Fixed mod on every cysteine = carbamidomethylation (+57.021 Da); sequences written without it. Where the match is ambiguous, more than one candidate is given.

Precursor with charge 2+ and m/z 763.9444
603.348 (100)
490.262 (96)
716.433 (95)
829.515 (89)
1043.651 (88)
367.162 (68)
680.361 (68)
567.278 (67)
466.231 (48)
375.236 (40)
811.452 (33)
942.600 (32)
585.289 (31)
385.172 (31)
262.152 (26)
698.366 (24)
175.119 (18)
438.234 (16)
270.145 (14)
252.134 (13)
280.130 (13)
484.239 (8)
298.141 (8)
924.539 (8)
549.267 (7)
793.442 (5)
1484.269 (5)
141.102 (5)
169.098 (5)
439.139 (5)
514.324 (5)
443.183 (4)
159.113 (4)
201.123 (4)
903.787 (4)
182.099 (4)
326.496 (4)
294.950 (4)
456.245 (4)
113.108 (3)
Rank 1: [Gln->pyro-Glu]-QSVSVTLLILDISR (prob. 99%)
Modified residues: cyclisation to pyroglutamate on the N-terminus | Theoretical neutral mass: 1525.8716 Da | Error: +1.8 ppm | Bonds covered: 11 of 13 | Protein's organism: Homo sapiens | Order taken from the database: Q1-V3
Fragment assignments:
ion	m/z
y1	175.12
internal VT	201.12
y2	262.15
a3	270.15
b3-H2O	280.13
b3	298.14
b4-H2O	367.16
y3	375.24
b4	385.17
a5	456.25
b5-H2O	466.23
b5	484.24
y4	490.26
b6-H2O	567.28
b6	585.29
y5	603.35
b7-H2O	680.36
b7	698.37
y6	716.43
b8-H2O	793.44
b8	811.45
y7	829.52
b9	924.54
y8	942.60
y9	1043.65

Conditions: The origin of the sample is Homo sapiens. The digest was prepared with trypsin. Fragmentation: HCD.